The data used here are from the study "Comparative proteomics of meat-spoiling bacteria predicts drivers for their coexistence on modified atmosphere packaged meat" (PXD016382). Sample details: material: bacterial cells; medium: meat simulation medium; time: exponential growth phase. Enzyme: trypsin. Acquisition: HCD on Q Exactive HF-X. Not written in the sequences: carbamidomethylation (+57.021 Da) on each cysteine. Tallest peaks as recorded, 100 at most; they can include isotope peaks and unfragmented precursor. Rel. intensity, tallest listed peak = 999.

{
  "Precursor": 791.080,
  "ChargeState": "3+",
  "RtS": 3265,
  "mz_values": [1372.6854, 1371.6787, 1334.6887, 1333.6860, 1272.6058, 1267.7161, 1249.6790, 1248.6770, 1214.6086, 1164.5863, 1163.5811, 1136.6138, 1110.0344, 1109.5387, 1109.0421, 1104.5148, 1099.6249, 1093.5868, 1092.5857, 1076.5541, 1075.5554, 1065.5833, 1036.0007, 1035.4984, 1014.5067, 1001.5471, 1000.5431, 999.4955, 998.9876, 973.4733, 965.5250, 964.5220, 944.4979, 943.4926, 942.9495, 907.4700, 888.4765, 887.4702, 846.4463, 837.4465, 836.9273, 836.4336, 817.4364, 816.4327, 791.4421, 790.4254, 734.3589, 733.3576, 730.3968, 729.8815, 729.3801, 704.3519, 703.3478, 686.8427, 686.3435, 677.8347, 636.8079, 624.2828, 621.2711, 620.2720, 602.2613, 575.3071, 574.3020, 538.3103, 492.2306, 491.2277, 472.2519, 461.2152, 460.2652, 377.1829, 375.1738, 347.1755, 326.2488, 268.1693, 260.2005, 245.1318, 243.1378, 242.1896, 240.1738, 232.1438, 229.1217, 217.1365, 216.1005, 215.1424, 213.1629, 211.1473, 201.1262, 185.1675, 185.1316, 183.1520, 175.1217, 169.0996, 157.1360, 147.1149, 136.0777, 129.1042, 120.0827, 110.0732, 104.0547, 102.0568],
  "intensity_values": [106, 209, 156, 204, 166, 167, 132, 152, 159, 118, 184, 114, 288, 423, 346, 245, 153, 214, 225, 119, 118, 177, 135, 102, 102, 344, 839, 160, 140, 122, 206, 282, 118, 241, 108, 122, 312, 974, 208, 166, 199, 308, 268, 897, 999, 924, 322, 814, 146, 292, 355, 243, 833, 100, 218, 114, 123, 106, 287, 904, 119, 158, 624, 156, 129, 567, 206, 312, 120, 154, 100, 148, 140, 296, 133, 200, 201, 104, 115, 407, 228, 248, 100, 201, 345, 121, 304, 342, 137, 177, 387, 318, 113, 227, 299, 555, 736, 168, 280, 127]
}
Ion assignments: 175.1217 -> y1; 232.1438 -> y2; 347.1755 -> y3; 461.2152 -> y4; 574.3020 -> y5; 703.3478 -> y6; 816.4327 -> y7; 887.4702 -> y8; 1099.6249 -> y10; 1267.7161 -> y12; 242.1896 -> b2; 973.4733 -> b9; 1104.5148 -> b10; 1272.6058 -> b12; 636.8079 -> b12^2; 1371.6787 -> b13; 686.3435 -> b13^2; 677.8347 -> b13-NH3^2; 268.1693 -> PAV internal; 102.0568 -> immonium E; 104.0547 -> immonium M; 575.3071 -> y5 13C; 686.8427 -> b13^2 13C; 704.3519 -> y6 13C; 817.4364 -> y7 13C; 888.4765 -> y8 13C; 1372.6854 -> b13 13C
Peptide candidates:
1. LKETTGNNDMPAVIALELNDGR | very strong
PTMs: none | Chemical formula: C99H167N29O36S | Explained intensity: 30% | Bonds covered: 13 of 21 | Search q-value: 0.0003 | Protein match: DUF1846 domain-containing protein (BTBSAS_50129, A0A1D2LNM7) | Protein's organism: Brochothrix thermosphacta